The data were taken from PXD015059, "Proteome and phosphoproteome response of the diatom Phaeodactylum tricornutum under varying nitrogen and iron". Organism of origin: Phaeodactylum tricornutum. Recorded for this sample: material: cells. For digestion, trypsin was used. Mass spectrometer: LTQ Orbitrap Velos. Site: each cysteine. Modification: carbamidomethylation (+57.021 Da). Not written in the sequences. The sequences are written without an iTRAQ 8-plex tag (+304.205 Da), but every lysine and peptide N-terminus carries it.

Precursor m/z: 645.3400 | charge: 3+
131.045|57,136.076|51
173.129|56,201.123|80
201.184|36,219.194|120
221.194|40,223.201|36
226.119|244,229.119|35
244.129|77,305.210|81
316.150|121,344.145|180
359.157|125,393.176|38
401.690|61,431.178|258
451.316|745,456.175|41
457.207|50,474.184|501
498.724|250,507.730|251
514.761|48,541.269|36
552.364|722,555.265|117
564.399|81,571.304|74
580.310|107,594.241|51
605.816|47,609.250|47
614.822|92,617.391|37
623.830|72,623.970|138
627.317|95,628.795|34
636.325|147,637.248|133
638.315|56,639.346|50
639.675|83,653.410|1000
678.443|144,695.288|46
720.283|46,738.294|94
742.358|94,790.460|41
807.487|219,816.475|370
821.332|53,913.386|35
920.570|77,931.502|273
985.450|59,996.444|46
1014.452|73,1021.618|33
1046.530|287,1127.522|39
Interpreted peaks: whole tag at 305.210 | y1 at 451.316 | y2 at 564.399 | b3 at 638.315 | precursor-H2O+++ at 639.346 | precursor-H2O+++ 13C at 639.675 | y3 at 678.443 | y4-NH3 at 790.460 | y4 at 807.487 | y5 at 920.570 | b6-H2O at 996.444 | b6 at 1014.452 | y6 at 1021.618
Possible peptides: {"DAM[+15.9949]M[+15.9949]QTIENIK": 0.99}
Calculated monoisotopic mass: 1933.0110 Da | Bond coverage: 7 of 10 | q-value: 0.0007 | Protein match: AAA+ ATPase domain-containing protein (PTTT1_LOCUS12821, A0A8J9SS73) | Location: 359-369